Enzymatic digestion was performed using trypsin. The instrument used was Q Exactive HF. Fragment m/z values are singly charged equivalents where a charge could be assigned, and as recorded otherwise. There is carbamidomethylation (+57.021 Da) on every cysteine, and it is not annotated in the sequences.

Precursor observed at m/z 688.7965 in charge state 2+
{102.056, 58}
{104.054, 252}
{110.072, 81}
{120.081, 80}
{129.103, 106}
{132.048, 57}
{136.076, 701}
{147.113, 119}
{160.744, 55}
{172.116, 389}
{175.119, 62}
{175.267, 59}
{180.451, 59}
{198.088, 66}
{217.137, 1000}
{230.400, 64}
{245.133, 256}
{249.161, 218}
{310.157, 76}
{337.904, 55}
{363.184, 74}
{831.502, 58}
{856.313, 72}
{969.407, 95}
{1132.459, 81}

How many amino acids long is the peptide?
A total of 11 residues.

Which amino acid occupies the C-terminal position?
K, that is, lysine.

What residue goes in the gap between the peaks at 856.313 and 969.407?
Gap 113.094: leucine or isoleucine (L/I), residue mass 113.084.

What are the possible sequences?
MIYICDSMTDK 99%

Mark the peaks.
104.054 (immonium M) | 129.103 (y1-H2O) | 136.076 (immonium Y) | 147.113 (y1) | 217.137 (a2) | 245.133 (b2) | 363.184 (y3) | 856.313 (y7) | 969.407 (y8) | 1132.459 (y9)

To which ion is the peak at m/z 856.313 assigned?
m/z: 856.313 | Ion: y7 | Description: the last 7 residues (CDSMTDK), charge 1+

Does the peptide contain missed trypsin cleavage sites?
None were missed.

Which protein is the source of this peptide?
Signal recognition particle 54 kDa protein (SMACR_05070, A0A8S8ZRL2), residues 373 to 383.